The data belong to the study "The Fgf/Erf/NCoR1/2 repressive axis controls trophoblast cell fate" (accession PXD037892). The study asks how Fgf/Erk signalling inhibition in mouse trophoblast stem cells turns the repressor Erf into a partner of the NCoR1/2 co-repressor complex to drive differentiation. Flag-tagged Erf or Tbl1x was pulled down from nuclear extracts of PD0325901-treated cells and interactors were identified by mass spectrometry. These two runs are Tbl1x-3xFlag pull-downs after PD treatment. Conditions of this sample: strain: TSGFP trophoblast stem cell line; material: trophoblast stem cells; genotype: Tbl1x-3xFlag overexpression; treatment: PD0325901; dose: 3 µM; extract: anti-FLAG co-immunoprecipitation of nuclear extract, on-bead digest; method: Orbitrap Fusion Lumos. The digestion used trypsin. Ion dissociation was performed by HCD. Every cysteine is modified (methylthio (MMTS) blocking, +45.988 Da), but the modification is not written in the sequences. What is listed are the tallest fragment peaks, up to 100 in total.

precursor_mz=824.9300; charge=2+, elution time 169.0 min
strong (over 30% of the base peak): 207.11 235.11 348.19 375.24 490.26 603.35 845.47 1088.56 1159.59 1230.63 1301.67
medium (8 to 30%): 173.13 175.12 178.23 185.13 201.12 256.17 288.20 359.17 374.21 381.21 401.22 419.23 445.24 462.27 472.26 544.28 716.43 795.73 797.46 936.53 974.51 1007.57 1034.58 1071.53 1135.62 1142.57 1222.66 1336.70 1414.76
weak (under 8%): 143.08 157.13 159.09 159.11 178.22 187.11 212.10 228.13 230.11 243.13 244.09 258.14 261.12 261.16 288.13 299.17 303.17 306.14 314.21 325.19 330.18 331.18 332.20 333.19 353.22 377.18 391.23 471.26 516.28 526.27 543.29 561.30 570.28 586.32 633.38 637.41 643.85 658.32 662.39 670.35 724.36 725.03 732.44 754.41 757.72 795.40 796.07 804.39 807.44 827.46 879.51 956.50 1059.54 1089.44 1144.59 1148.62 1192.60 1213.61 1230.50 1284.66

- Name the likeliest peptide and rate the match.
  SFLAAANEEILDSLR
Chance of being right: 99%

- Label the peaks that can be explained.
  * 143.08 = internal-AA
* 157.13 = internal-LA-28
* 173.13 = internal-SL-28
* 175.12 = y1
* 185.13 = internal-LA
* 201.12 = internal-SL
* 207.11 = a2
* 235.11 = b2
* 243.13 = internal-EI
* 244.09 = internal-NE
* 256.17 = internal-LAA
* 261.16 = internal-FL
* 288.20 = y2
* 330.18 = b3-18
* 332.20 = internal-FLA
* 348.19 = b3
* 375.24 = y3
* 391.23 = a4
* 401.22 = b4-18
* 419.23 = b4
* 462.27 = a5
* 472.26 = b5-18
* 490.26 = b5
* 543.29 = b6-18
* 561.30 = b6
* 586.32 = y5-17
* 603.35 = y5
* 658.32 = b7-17
* 716.43 = y6
* 804.39 = b8
* 827.46 = y7-18
* 845.47 = y7
* 956.50 = y8-18
* 974.51 = y8
* 1071.53 = y9-17
* 1088.56 = y9
* 1142.57 = b11-17
* 1159.59 = b11
* 1213.61 = y11-17
* 1230.63 = y11
* 1301.67 = y12
* 1414.76 = y13